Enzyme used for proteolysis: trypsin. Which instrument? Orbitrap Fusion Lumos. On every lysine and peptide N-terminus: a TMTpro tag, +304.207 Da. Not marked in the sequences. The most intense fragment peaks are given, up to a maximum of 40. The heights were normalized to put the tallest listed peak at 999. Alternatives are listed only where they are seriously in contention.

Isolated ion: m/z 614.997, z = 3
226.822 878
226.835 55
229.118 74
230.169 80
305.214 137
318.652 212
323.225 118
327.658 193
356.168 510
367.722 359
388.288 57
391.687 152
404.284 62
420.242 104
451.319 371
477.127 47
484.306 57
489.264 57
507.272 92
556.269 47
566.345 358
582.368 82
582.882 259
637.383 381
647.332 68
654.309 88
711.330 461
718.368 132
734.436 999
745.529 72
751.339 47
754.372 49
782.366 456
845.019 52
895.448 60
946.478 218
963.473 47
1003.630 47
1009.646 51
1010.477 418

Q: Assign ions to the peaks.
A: internal ID at 229.118, cleaved tag at 305.214, y4 2+ at 367.722, b1 at 420.242, y1 at 451.319, b2-H2O at 489.264, b2 at 507.272, y2 at 566.345, y3 at 637.383, b4-CH4SO at 647.332, b3 at 654.309, b4 at 711.330, b5-CH4SO at 718.368, y4 at 734.436, a5 at 754.372, b5 at 782.366, b6 at 895.448, b7-CH4SO at 946.478, b7 at 1010.477

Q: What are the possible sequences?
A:
- DSM[Oxidation]GAIDVPADK [0.99]

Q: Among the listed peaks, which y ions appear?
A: y1, y2, y3 and y4.